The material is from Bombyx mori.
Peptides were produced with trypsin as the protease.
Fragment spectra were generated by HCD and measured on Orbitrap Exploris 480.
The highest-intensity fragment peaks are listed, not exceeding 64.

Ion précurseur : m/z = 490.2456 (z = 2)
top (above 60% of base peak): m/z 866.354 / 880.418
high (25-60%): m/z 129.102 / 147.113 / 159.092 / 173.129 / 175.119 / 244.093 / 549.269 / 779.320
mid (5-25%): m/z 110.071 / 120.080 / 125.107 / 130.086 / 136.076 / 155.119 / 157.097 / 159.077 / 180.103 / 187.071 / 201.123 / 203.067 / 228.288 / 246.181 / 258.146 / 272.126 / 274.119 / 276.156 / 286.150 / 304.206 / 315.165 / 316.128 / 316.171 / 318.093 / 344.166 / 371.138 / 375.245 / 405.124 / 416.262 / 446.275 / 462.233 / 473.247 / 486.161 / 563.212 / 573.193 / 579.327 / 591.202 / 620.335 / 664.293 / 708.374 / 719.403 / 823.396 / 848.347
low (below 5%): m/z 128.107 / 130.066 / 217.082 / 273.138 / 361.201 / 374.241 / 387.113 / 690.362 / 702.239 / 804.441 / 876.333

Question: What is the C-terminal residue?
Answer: Residue: arginine (R).

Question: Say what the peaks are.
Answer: 175.12 (y1+), 416.26 (y3+), 579.33 (y4+), 708.37 (y5+), 823.40 (y6+), 880.42 (y7+), 157.10 (b2+), 272.13 (b3+), 286.15 (y2-NH3+), 690.36 (y5-H2O+), 129.10 (a2+), 136.08 (immonium Y)

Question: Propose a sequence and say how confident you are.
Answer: VGDEYLQR
Certainty: 99%
Further peaks fit a co-eluting peptide: LSDDSWEK (2+), giving 147.11 (y1+), 201.12 (b2+), 276.16 (y2+), 462.23 (y3+), 549.27 (y4+), 664.29 (y5+), 779.32 (y6+), 866.35 (y7+)